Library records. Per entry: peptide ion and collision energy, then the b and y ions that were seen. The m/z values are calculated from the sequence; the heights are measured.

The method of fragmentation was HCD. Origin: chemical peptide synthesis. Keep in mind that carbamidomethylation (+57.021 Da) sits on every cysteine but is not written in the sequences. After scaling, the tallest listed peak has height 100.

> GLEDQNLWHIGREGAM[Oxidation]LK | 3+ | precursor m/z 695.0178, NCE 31
147.113 ... 18% = y1
171.113 ... 86% = b2
260.197 ... 9% = y2
300.155 ... 15% = b3
407.232 ... 14% = y3
410.721 ... 2% = y7²⁺
415.182 ... 10% = b4
439.232 ... 33% = y8²⁺
495.774 ... 20% = y9²⁺
535.291 ... 7% = y5
543.241 ... 2% = b5
564.303 ... 66% = y10²⁺
632.309 ... 29% = b11²⁺
657.343 ... 69% = y11²⁺
664.333 ... 9% = y6
713.885 ... 43% = y12²⁺
770.368 ... 7% = b7
770.906 ... 61% = y13²⁺
820.435 ... 2% = y7
834.936 ... 41% = y14²⁺
877.456 ... 27% = y8
892.449 ... 97% = y15²⁺
912.428 ... 6% = b16²⁺
956.447 ... 2% = b8
956.970 ... 100% = y16²⁺
990.540 ... 19% = y9
1093.506 ... 7% = b9
1127.599 ... 18% = y10
1313.678 ... 7% = y11

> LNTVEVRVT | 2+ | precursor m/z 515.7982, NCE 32
120.066 ... 28% = y1
228.134 ... 33% = b2
329.182 ... 15% = b3
351.711 ... 6% = y6²⁺
375.235 ... 8% = y3
474.303 ... 41% = y4
603.346 ... 100% = y5
702.414 ... 53% = y6
803.462 ... 85% = y7
917.505 ... 22% = y8

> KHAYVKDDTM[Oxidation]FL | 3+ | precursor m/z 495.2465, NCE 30
132.102 ... 75% = y1
266.161 ... 21% = b2
279.170 ... 63% = y2
337.198 ... 14% = b3
479.243 ... 6% = b8²⁺
500.262 ... 16% = b4
529.767 ... 38% = b9²⁺
599.330 ... 29% = b5
603.285 ... 100% = b10²⁺
676.819 ... 46% = b11²⁺
842.452 ... 3% = b7
957.479 ... 3% = b8

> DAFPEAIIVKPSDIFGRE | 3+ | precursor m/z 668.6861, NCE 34
148.060 ... 4% = y1
187.071 ... 49% = b2
334.140 ... 18% = b3
361.183 ... 6% = y3
460.727 ... 32% = y8²⁺
508.251 ... 11% = y4
524.775 ... 23% = y9²⁺
574.309 ... 8% = y10²⁺
621.336 ... 16% = y5
630.851 ... 17% = y11²⁺
687.393 ... 20% = y12²⁺
722.912 ... 36% = y13²⁺
736.362 ... 5% = y6
744.356 ... 1% = b7
787.433 ... 24% = y14²⁺
823.394 ... 7% = y7
835.959 ... 100% = y15²⁺
909.493 ... 9% = y16²⁺
920.447 ... 78% = y8
1048.542 ... 24% = y9
1147.611 ... 20% = y10
1260.695 ... 11% = y11

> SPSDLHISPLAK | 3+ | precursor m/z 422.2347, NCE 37
147.113 ... 88% = y1
185.092 ... 54% = b2
214.647 ... 4% = y4²⁺
218.150 ... 100% = y2
272.124 ... 3% = b3
319.151 ... 4% = b6²⁺
331.234 ... 16% = y3
375.693 ... 50% = b7²⁺
383.235 ... 56% = y7²⁺
387.151 ... 11% = b4
419.209 ... 4% = b8²⁺
428.287 ... 78% = y4
439.777 ... 12% = y8²⁺
467.735 ... 1% = b9²⁺
500.235 ... 5% = b5
515.319 ... 62% = y5
540.806 ... 13% = y10²⁺
589.332 ... 1% = y11²⁺
628.403 ... 35% = y6
637.294 ... 8% = b6
750.378 ... 21% = b7
765.462 ... 12% = y7
837.410 ... 2% = b8
878.546 ... 2% = y8

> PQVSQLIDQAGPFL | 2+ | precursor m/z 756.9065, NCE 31
132.102 ... 5% = y1
226.119 ... 44% = b2
279.170 ... 29% = y2
325.187 ... 43% = b3
376.223 ... 100% = y3
412.219 ... 14% = b4
433.245 ... 61% = y4
504.282 ... 23% = y5
540.278 ... 28% = b5
632.340 ... 6% = y6
653.362 ... 62% = b6
747.367 ... 12% = y7
766.446 ... 39% = b7
860.451 ... 3% = y8
881.473 ... 17% = b8
1009.531 ... 11% = b9
1080.568 ... 15% = b10
1137.590 ... 30% = b11

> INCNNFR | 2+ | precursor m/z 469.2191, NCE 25
175.119 ... 9% = y1
228.134 ... 33% = b2
322.187 ... 9% = y2
355.656 ... 12% = y5²⁺
388.165 ... 6% = b3
412.677 ... 45% = y6²⁺
436.230 ... 10% = y3
550.273 ... 26% = y4
710.304 ... 100% = y5
824.347 ... 78% = y6

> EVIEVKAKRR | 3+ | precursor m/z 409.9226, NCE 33
175.119 ... 34% = y1
229.118 ... 5% = b2
265.680 ... 4% = y4²⁺
329.727 ... 14% = y5²⁺
342.202 ... 5% = b3
379.261 ... 46% = y6²⁺
443.783 ... 100% = y7²⁺
500.325 ... 93% = y8²⁺
530.352 ... 5% = y4
549.859 ... 7% = y9²⁺
658.447 ... 2% = y5
757.516 ... 2% = y6

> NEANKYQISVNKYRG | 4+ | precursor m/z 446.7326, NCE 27
232.140 ... 3% = y2
244.093 ... 15% = b2
262.153 ... 2% = y4²⁺
315.130 ... 3% = b3
319.174 ... 10% = y5²⁺
368.709 ... 8% = y6²⁺
395.204 ... 23% = y3
409.888 ... 4% = y10³⁺
412.225 ... 65% = y7²⁺
452.586 ... 17% = y11³⁺
468.767 ... 51% = y8²⁺
490.600 ... 63% = y12³⁺
514.279 ... 100% = y13³⁺
523.299 ... 13% = y4
532.796 ... 15% = y9²⁺
557.293 ... 15% = y14³⁺
570.297 ... 4% = b14³⁺
614.328 ... 39% = y10²⁺
637.342 ... 26% = y5
678.375 ... 17% = y11²⁺
735.397 ... 4% = y12²⁺
736.410 ... 10% = y6
823.442 ... 17% = y7
936.526 ... 4% = y8

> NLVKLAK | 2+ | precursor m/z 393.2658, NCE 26
147.113 ... 17% = y1
218.150 ... 14% = y2
228.134 ... 34% = b2
279.702 ... 2% = y5²⁺
284.694 ... 2% = b5²⁺
327.203 ... 11% = b3
331.234 ... 24% = y3
336.244 ... 20% = y6²⁺
459.329 ... 28% = y4
558.397 ... 100% = y5
568.382 ... 8% = b5
639.419 ... 6% = b6
671.481 ... 12% = y6

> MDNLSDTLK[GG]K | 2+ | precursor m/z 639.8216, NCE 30
147.113 ... 10% = y1
247.075 ... 27% = b2
361.118 ... 54% = b3
389.251 ... 21% = y2
459.766 ... 2% = y7²⁺
474.202 ... 8% = b4
502.335 ... 8% = y3
516.788 ... 3% = y8²⁺
561.234 ... 2% = b5
574.301 ... 5% = y9²⁺
603.382 ... 17% = y4
718.409 ... 23% = y5
805.441 ... 100% = y6
890.392 ... 1% = b8
918.525 ... 19% = y7
1032.568 ... 16% = y8
1132.530 ... 2% = b9
1147.595 ... 12% = y9

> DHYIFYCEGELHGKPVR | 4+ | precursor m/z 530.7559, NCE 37
175.119 ... 24% = y1
186.124 ... 3% = y3²⁺
253.093 ... 52% = b2
274.187 ... 2% = y2
347.211 ... 37% = y6²⁺
371.240 ... 40% = y3
403.753 ... 16% = y7²⁺
416.156 ... 100% = b3
427.884 ... 1% = y11³⁺
468.275 ... 3% = y8²⁺
496.785 ... 46% = y9²⁺
499.335 ... 11% = y4
529.241 ... 68% = b4
556.357 ... 79% = y5
561.307 ... 32% = y10²⁺
623.310 ... 1% = y15³⁺
641.322 ... 29% = y11²⁺
649.302 ... 5% = b16³⁺
676.309 ... 37% = b5
693.415 ... 40% = y6
722.854 ... 5% = y12²⁺
806.500 ... 13% = y7
839.372 ... 9% = b6
935.542 ... 2% = y8
992.564 ... 10% = y9
1121.606 ... 4% = y10